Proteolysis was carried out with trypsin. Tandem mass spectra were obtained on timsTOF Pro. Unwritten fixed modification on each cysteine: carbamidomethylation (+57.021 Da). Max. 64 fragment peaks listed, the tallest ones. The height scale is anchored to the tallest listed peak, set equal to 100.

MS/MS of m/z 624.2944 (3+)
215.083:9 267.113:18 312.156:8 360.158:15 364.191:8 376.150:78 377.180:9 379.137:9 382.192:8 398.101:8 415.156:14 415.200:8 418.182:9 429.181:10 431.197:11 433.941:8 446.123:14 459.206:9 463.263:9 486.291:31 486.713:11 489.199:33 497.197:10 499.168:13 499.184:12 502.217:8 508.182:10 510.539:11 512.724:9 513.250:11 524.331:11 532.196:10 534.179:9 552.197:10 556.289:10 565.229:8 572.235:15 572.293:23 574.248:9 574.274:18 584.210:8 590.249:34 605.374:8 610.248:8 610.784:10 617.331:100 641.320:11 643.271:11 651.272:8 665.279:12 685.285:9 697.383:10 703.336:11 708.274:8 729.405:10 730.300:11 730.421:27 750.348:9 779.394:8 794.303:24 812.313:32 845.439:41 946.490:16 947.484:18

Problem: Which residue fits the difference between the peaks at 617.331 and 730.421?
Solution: gap=113.090; residue=leucine or isoleucine (L/I); residue mass=113.084

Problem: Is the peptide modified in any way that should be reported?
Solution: Modified: yes (oxidation on M3).

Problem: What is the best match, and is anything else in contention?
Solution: DLM[Oxidation]FSDSITDLMELPK
Confidence in the match: firm

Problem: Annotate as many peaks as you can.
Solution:
y5: 617.331
b3: 376.150
y7: 845.439
DLME internal: 489.199
b7: 812.313
y4: 486.291
y6: 730.421
b7-H2O: 794.303
y8: 946.490
DLM internal: 360.158
b5: 610.248
b3-CH4SO: 312.156

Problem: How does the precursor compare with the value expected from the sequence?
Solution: Theory gives m/z 624.2986; the error is then -6.7 ppm.

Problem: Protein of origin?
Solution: Serotransferrin (tfa, A0A6P6R1R1, Carassius auratus), residues 290 to 305 (other genes whose proteins hold it: 10).

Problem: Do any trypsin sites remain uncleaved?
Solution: Count: 0.